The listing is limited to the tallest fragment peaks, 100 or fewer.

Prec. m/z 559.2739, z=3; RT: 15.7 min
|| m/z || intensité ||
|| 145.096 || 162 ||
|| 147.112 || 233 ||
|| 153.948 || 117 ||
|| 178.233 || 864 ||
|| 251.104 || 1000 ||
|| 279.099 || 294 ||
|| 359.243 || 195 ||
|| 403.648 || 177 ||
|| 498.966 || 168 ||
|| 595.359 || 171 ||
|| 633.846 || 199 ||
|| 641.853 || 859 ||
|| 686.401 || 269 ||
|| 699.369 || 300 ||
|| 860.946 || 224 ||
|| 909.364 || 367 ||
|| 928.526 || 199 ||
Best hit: DYDPEQNKNNVLAR
P(correct): 90%
Runners-up: none found
Formula: C70H110N22O26
Explained intensity: 50%
From protein: Photosystem I P700 chlorophyll a apoprotein A2 (psaB, M9PQY4)
Peak assignments: {"a2": 251.104, "b2": 279.099, "y3": 359.243, "y11^2+": 641.853, "y6": 686.401, "y12^2+": 699.369}

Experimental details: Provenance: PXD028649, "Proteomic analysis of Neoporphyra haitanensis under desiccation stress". Source organism: Pyropia haitanensis. Proteins were subjected to digestion with trypsin. Data were collected with HCD fragmentation on Orbitrap Fusion Lumos.